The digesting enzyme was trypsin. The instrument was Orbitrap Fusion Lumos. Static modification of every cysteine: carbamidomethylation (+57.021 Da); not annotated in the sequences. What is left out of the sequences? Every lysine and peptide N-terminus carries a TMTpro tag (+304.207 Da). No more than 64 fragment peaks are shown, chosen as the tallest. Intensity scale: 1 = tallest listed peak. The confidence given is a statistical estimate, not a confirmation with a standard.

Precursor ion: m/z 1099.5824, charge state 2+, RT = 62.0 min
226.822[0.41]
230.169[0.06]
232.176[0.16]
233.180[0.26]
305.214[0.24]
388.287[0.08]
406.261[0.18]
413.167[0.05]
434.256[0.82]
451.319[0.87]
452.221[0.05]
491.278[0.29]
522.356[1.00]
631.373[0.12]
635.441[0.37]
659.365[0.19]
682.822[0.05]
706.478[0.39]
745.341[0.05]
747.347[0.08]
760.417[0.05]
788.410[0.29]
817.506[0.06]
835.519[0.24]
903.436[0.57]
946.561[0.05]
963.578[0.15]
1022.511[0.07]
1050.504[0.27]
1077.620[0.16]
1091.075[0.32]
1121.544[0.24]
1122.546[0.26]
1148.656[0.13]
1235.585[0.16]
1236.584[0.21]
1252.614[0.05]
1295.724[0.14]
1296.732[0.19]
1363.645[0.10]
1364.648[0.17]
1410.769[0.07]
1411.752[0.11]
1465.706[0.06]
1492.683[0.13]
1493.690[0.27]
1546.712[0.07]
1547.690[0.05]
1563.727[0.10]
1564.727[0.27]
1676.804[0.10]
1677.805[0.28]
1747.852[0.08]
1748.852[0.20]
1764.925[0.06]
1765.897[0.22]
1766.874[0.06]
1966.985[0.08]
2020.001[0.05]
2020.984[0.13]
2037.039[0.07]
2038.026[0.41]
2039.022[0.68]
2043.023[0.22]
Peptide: EGPAEDFANQEAIAK
Reliability: very strong
PTMs: only the fixed ones
Monoisotopic mass: 2197.1512 Da
Error: -0.4 ppm
Share of listed intensity explained: 64%
Bond coverage: 13 of 14
Order not shown by the fragments: P3-A4
Fragment ions: 305.214 -> tag ion, 406.261 -> a1, 413.167 -> int PAED, 434.256 -> b1, 451.319 -> y1, 491.278 -> b2, 522.356 -> y2, 631.373 -> a4, 635.441 -> y3, 659.365 -> b4, 706.478 -> y4, 760.417 -> a5, 788.410 -> b5, 817.506 -> y5-H2O, 835.519 -> y5, 903.436 -> b6, 963.578 -> y6, 1022.511 -> a7, 1050.504 -> b7, 1077.620 -> y7, 1091.075 -> p-NH3(2+), 1121.544 -> b8, 1122.546 -> b8 iso1, 1148.656 -> y8, 1235.585 -> b9, 1236.584 -> b9 iso1, 1295.724 -> y9, 1296.732 -> y9 iso1, 1363.645 -> b10, 1492.683 -> b11, 1563.727 -> b12, 1676.804 -> b13, 1747.852 -> b14